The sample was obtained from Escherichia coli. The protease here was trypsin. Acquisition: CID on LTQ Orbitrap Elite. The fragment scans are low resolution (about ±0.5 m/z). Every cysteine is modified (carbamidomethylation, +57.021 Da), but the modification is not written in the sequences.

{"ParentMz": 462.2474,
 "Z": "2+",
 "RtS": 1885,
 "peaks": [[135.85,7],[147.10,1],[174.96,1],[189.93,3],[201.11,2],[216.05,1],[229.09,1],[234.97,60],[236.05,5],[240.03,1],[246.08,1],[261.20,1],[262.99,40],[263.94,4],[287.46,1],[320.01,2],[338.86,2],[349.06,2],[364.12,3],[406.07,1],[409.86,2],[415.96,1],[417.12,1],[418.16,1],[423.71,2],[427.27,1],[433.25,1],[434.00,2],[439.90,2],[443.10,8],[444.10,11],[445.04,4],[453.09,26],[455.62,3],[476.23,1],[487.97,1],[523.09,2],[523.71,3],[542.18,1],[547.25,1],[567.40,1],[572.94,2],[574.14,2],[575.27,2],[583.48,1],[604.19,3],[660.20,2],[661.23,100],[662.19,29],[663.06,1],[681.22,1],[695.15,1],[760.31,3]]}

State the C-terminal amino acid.
Lysine [K].

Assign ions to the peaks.
m/z 604.19: y6
m/z 661.23: y7 +G
m/z 760.31: y8 +V
m/z 262.99: b2 +YV
m/z 320.01: b3 +G
m/z 234.97: a2
m/z 349.06: a4
m/z 453.09: parent-H2O^2
m/z 662.19: y7 iso1

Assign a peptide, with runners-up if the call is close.
YVGGAESIK
Posterior probability: 0.98
Other possibilities: none found

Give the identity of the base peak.
m/z 661.23, ion y7, the last 7 residues (GGAESIK), charge 1+.

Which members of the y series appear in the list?
y6, y7 and y8.